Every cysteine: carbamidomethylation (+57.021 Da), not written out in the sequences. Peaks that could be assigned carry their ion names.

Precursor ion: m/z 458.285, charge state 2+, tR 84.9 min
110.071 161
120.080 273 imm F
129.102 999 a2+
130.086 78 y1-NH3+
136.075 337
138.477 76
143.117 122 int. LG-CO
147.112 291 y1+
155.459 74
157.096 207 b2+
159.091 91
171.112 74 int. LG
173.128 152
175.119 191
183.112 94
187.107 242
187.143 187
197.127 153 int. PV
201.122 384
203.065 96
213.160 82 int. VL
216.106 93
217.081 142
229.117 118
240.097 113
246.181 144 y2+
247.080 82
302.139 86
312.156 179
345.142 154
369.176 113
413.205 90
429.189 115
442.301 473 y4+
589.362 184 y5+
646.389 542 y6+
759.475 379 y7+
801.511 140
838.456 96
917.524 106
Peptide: GVLGFPVVK (firm, 99%)
Modified residues: none; Calculated monoisotopic mass: 914.5589 Da; Share of listed intensity explained: 52%; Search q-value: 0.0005; Protein: Lysosomal-trafficking regulator (LYST, Q99698); Residues: 2193-2201; Measured neutral mass: 914.555 Da; Order not shown by the fragments: G1-V2, P6-V7

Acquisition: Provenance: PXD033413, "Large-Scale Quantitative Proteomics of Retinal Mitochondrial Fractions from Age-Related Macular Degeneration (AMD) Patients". The specimen is from Homo sapiens. Experimental condition: material: retinal pigment epithelium, organelle-enriched fraction; clinical group: early AMD (Minnesota Grading System stage 2). Proteolysis: trypsin. The instrument in this experiment was Orbitrap Fusion Lumos.